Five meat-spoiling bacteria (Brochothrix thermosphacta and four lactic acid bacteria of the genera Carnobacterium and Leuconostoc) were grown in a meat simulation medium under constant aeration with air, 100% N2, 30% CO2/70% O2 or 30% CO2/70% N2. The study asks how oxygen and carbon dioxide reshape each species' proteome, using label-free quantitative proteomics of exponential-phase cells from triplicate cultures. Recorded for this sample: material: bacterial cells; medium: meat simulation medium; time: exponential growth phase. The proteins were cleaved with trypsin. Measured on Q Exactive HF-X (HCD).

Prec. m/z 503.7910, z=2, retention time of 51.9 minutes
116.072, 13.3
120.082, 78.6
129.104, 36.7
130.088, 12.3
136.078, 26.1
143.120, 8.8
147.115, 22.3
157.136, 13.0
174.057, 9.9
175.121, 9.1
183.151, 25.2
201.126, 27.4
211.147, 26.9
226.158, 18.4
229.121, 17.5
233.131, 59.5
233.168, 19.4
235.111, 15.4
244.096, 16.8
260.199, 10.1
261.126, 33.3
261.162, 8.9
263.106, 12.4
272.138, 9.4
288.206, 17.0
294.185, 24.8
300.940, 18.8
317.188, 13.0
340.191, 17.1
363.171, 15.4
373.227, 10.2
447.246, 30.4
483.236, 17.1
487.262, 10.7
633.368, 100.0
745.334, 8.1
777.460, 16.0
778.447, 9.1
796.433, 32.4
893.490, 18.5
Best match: LPYPIEFK, firm, 99%
PTMs: none | Calculated monoisotopic mass: 1005.5535 Da | Bonds covered: 5 of 7 | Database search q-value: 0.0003 | From protein: L-arabinose isomerase (araA, A0AB35G1H1) | Position in protein: 44-51
Labelled peaks: 120.082 imm F, 129.104 y1-18, 130.088 y1-17, 136.078 imm Y, 147.115 y1, 183.151 a2, 211.147 b2, 233.131 int(PY-28), 261.126 int(PY), 294.185 y2, 317.188 y5^2, 340.191 int(PIE), 447.246 y7^2, 487.262 int(PIEF), 633.368 y5, 796.433 y6, 893.490 y7